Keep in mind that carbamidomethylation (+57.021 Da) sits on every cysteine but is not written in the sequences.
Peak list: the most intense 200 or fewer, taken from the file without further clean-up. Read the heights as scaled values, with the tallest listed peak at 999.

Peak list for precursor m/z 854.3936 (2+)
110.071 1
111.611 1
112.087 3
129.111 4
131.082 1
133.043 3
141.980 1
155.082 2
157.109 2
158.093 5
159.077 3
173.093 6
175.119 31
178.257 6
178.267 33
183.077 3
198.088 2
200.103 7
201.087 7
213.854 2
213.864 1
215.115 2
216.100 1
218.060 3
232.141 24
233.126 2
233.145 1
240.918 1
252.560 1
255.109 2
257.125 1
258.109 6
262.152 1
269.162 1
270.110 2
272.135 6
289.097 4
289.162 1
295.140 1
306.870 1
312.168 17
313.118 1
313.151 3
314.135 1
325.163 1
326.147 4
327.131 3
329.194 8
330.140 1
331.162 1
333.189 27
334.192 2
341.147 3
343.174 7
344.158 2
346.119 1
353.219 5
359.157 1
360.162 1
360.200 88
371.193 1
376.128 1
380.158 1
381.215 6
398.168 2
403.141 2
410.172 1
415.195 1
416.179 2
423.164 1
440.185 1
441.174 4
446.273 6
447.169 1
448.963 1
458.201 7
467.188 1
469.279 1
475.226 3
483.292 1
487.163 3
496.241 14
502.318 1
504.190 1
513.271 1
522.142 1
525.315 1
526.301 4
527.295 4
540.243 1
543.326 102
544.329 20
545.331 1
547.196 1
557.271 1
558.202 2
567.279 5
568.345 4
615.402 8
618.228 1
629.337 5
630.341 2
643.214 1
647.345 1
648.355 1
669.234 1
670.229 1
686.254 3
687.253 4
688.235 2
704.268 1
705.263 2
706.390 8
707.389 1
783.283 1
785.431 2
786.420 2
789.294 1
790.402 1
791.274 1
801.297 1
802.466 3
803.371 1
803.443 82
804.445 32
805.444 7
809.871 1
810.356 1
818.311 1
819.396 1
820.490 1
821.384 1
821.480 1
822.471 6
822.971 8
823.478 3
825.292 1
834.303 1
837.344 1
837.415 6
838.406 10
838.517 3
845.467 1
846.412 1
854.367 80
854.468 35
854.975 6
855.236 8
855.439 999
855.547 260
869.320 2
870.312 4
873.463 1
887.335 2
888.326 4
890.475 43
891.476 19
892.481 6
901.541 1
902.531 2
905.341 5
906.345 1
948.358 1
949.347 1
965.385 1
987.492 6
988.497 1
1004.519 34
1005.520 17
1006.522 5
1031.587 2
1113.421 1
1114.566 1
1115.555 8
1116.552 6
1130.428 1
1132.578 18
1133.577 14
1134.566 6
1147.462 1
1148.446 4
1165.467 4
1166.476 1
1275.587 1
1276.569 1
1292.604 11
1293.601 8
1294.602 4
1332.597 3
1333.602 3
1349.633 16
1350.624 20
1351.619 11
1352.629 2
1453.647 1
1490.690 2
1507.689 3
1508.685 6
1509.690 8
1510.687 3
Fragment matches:
175.119,y1 +R
232.141,y2 +G
333.189,y3 +T
446.273,y4 +L
543.326,y5 +P
706.390,y6 +Y
803.443,y7 +P
890.475,y8 +S
1004.519,y9 +N
1132.578,y10 +Q
1292.604,y11 +C
1349.633,y12 +G
1507.689,y14 +GT
201.087,b2 +AQ(deam)
258.109,b3 +G
359.157,b4 +T
416.179,b5 +G
704.268,b7 +CQ
818.311,b8 +N
905.341,b9 +S
1165.467,b11 +PY
157.109,y1-H2O
158.093,y1-NH3
215.115,y2-NH3
525.315,y5-H2O
526.301,y5-NH3
785.431,y7-H2O
786.420,y7-NH3
987.492,y9-NH3
1114.566,y10-H2O
1115.555,y10-NH3
1275.587,y11-NH3
1332.597,y12-NH3
809.871,y15-H2O^2
810.356,y15-NH3^2
183.077,b2-H2O
341.147,b4-H2O
398.168,b5-H2O
558.202,b6-H2O
686.254,b7-H2O
887.335,b9-H2O
888.326,b9-NH3
173.093,a2
331.162,a4
131.082,internal-GT-CO
159.077,internal-GT
198.088,internal-GTG-H2O
216.100,internal-GTG
218.060,internal-GC
289.097,internal-CQ
330.140,internal-QNS
346.119,internal-GCQ
376.128,internal-GTGC
403.141,internal-CQN
447.169,internal-TGCQ
112.087,imm. R-NH3
133.043,imm. C(cam)
233.145,y2 13C
334.192,y3 13C
544.329,y5 13C
545.331,y5 13C2
707.389,y6 13C
804.445,y7 13C
805.444,y7 13C2
891.476,y8 13C
892.481,y8 13C2
906.345,b9 13C
988.497,y9-NH3 13C
1005.520,y9 13C
1006.522,y9 13C2
1116.552,y10-NH3 13C
1133.577,y10 13C
1166.476,b11 13C
1293.601,y11 13C
1294.602,y11 13C2
1333.602,y12-NH3 13C
1508.685,y14 13C
1509.690,y14 13C2
1510.687,y14 13C3
Suggested sequence: AQ(deam)GTGCQNSPYPLTGR
Est. probability: 85%
Modifications: deamidation on Q2; Theoretical neutral mass: 1706.7682 Da; Precursor mass error: +2.6 ppm; Backbone bonds with an ion: 14 of 15; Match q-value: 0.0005; Protein match: Hypothetical conserved protein (RHE_PD00032, Q8KKW2); Organism: Rhizobium etli; Neutral mass: 1706.773 Da

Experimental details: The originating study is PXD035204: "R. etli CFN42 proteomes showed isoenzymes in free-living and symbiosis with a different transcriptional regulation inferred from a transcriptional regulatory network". Species: Rhizobium etli CFN 42. Experimental condition: strain: CFN42; material: free-living cells; setting: free-living culture; time: 6 h growth; medium: minimal medium with ammonium chloride and succinate. Digestion was done with trypsin. The peptide ions were fragmented by HCD; the mass spectrometer was LTQ.